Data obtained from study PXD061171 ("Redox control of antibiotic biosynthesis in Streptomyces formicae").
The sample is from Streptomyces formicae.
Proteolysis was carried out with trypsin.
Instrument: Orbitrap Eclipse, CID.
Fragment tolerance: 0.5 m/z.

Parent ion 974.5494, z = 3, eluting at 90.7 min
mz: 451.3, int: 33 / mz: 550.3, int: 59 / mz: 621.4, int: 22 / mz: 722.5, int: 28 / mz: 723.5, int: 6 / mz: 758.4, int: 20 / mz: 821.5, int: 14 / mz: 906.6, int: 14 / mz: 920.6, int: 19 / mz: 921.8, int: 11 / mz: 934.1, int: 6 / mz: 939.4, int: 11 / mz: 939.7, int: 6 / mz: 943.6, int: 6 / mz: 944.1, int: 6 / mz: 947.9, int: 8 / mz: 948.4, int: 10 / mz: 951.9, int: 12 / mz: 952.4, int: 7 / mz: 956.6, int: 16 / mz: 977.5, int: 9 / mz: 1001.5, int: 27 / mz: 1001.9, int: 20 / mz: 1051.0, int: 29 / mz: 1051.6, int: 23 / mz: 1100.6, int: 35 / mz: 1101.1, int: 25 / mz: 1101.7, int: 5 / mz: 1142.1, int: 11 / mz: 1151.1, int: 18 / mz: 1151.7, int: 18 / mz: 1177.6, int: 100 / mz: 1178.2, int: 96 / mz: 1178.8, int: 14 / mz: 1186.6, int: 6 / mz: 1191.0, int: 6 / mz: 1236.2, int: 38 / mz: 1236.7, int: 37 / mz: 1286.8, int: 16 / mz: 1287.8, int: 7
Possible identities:
1. (tmtpro)-VSGGSDVAPLVTVDDDAVVVTAVK(tmtpro)	fairly high
Elemental formula: C116[13C]14H219N27[15N]4O43
Theoretical neutral mass: 2920.6254 Da
Intensity explained: 60%
Protein's organism: Streptomyces formicae
Order not shown by the fragments: V1-V7, P9-V11, T12-A17
What each peak is:
| m/z | ion |
|---|---|
| 451.3 | y1 |
| 550.3 | y2 |
| 621.4 | y3 |
| 722.5 | y4 |
| 821.5 | y5 |
| 920.6 | y6 |
| 906.6 | b7 |
| 977.5 | b8 |
| 1286.8 | b11 |
| 951.9 | b17^2 |
| 1001.5 | b18^2 |
| 1051.0 | b19^2 |
| 1100.6 | b20^2 |
| 1151.1 | b21^2 |
| 1186.6 | b22^2 |
| 1236.2 | b23^2 |
| 1142.1 | b21-18^2 |
| 1177.6 | b22-18^2 |
| 723.5 | y4 13C |
| 921.8 | y6 13C |
| 1287.8 | b11 13C |